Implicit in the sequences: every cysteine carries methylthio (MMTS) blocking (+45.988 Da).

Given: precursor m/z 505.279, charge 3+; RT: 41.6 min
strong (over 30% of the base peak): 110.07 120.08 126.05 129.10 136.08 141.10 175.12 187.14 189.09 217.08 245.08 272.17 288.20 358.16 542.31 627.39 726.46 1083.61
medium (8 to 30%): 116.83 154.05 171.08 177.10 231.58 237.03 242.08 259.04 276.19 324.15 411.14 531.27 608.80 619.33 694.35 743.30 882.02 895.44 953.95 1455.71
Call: SETIDEIVNIKPR
Certainty: high, 99%
Could also be: none
Calculated mass: 1512.8148 Da; Explained intensity: 34%; Taxon: Diaphorina citri; Measured neutral mass: 1512.815 Da; Order taken from the database: S1-E2, T3-I4, D5-I7, N9-K11
Peak annotations: 175.12 -> y1, 189.09 -> a2, 217.08 -> b2, 272.17 -> y2, 358.16 -> int(IDE), 542.31 -> y9++, 627.39 -> y5, 726.46 -> y6, 1083.61 -> y9

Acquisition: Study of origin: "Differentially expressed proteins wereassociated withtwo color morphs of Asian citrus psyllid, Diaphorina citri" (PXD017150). The sample derives from Diaphorina citri. For digestion, trypsin was used. Note that the instrument was Q Exactive.